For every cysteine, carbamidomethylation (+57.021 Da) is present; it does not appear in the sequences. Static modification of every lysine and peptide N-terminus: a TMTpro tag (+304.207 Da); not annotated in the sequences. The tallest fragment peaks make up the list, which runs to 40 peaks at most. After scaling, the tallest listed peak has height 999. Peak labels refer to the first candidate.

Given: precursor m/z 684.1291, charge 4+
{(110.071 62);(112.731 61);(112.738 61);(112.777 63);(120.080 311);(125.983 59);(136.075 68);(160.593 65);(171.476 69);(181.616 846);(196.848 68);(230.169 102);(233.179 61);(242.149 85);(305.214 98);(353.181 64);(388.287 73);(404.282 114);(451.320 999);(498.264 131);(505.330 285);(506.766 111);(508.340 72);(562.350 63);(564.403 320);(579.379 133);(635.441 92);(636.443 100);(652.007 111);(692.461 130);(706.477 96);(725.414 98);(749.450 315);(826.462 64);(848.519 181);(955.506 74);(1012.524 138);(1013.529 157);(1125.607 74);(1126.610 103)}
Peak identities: y1 +K = 451.320, y2 +I = 564.403, y3 +A = 635.441, y4 +A = 706.477, b1 +V = 404.282, b2 +T = 505.330, b4 +YG = 725.414, b5 +T = 826.462, b6 +E = 955.506, b7 +G = 1012.524, b8 +L = 1125.607, internal-LQ = 242.149, internal-QQLQ = 498.264, imm F = 120.080, imm Y = 136.075, cleaved tag = 305.214, b7 isotope = 1013.529, b8 isotope = 1126.610
Putative peptide: VTYGTEGLQQLQEFEAAIK
Certainty: confident
Precursor error: -0.3 ppm
Matched intensity: 54%
Protein: A-kinase anchor protein 9 (AKAP9, Q99996)
Location: 183-201
Measured neutral mass: 2732.487 Da

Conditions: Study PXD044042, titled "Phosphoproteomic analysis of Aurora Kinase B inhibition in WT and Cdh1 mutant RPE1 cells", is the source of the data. The sample comes from Homo sapiens. Experimental condition: strain: RPE1; material: cells; tmt mix: wild type and Cdh1 mutant, barasertib and untreated. The proteins had been digested by trypsin. Instrument: Orbitrap Eclipse; fragmentation: HCD.